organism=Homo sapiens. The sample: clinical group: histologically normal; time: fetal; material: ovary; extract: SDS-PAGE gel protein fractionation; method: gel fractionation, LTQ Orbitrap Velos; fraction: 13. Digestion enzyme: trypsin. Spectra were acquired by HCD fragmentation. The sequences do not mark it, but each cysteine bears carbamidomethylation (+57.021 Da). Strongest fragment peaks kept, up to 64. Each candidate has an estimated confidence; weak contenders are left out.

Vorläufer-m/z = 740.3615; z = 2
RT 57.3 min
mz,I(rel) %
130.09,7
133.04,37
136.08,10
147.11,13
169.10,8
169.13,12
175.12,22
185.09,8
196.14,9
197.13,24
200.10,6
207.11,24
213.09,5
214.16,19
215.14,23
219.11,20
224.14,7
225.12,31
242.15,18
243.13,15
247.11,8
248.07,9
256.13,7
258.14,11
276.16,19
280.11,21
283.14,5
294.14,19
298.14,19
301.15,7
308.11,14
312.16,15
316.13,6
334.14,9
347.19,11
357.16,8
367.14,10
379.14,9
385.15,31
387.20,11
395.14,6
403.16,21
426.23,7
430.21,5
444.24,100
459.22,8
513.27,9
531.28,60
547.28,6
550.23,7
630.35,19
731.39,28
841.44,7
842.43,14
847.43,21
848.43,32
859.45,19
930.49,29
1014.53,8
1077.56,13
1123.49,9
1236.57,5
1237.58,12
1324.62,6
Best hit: [Acetyl]-LSCFAQTVSPAEK
Assignment confidence: secure, 99%
Next best: none
PTMs: acetylation on the N-terminus | Elemental formula: C64H102N16O22S | Matched intensity: 68% | Organism: Homo sapiens | Order not shown by the fragments: none
Peaks accounted for: 444.24 [y4+], 531.28 [y5+], 133.04 [imm. C(cam)], 225.12 [b2-H2O+], 385.15 [b3-H2O+], 930.49 [y9+], 731.39 [y7+], 215.14 [a2+], 280.11 [internal-CF-CO], 403.16 [b3+], 219.11 [internal-FA], 298.14 [internal-PAE], 859.45 [y8+], 276.16 [y2+], 630.35 [y6+], 243.13 [b2+], 842.43 [y8-NH3+], 308.11 [internal-CF], 1077.56 [y10+], 147.11 [y1+], 1237.58 [y11+], 258.14 [y2-H2O+], 347.19 [y3+], 248.07 [internal-SC], 379.14 [internal-CFA], 513.27 [y5-H2O+], 169.10 [internal-PA], 185.09 [internal-SP], 301.15 [internal-AQT], 426.23 [y4-H2O+], 256.13 [internal-SPA], 841.44 [y8-H2O+], 550.23 [b4+], 130.09 [y1-NH3+], 200.10 [internal-AQ], 1324.62 [y12+], 395.14 [internal-SCF], 283.14 [internal-AQT-H2O]